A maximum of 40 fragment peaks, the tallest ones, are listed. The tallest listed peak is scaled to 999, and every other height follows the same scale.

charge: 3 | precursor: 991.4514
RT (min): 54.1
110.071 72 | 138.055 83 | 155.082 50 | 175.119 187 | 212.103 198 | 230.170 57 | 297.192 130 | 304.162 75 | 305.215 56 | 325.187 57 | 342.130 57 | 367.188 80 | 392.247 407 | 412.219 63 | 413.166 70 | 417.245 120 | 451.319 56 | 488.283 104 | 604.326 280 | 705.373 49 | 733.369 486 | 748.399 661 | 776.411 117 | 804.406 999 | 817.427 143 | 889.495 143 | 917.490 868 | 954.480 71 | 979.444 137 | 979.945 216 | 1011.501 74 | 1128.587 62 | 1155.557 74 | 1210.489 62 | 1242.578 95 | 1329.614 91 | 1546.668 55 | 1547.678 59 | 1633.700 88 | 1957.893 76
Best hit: [+304.2071]-SPDEALPGGLSGC[+57.0215]SSGSGHS[+79.9663]PYALER
Assignment confidence: 99%
PTMs: a TMTpro tag on the N-terminus, carbamidomethylation on C13 and phosphorylation on S20
Precursor mass error: -0.7 ppm
Share of listed intensity explained: 93%
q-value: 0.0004
Taxon: Homo sapiens
Order not shown by the fragments: P2-D3, P7-G9, L10-S20, P21-Y22
Ion assignments: {"imm H": 110.071, "PG internal": 155.082, "y1": 175.119, "PGG internal": 212.103, "y2": 304.162, "cleaved tag": 305.215, "LPGG internal": 325.187, "PDE internal": 342.130, "b1": 392.247, "PGGLS internal": 412.219, "PDEA internal": 413.166, "y3": 417.245, "y4": 488.283, "b3": 604.326, "a4": 705.373, "b4": 733.369, "y6": 748.399, "a5": 776.411, "b5": 804.406, "y7-H3PO4": 817.427, "a6": 889.495, "b6": 917.490, "y8-H3PO4": 954.480, "y20-H3PO4 2+": 979.444, "y20-H3PO4 2+ M+1": 979.945, "y9-H3PO4": 1011.501, "b9": 1128.587, "y11-H3PO4": 1155.557, "y12-H3PO4": 1242.578, "y13-H3PO4": 1329.614, "y15-H3PO4": 1546.668, "y15-H3PO4 M+1": 1547.678, "y16-H3PO4": 1633.700, "y20-H3PO4": 1957.893}

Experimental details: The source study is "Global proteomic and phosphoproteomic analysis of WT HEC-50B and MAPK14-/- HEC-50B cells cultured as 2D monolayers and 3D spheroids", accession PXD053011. Sample from Homo sapiens. Recorded for this sample: strain: HEC-50B; material: cells; time: 12 days culture; extract: phosphopeptides (Fe-NTA enrichment); mixed conditions: wild type and MAPK14 knockout, 2D monolayer and 3D spheroid; fraction: 2. Digestion protease: trypsin. The instrument in this experiment was Orbitrap Exploris 480; ions were fragmented by HCD.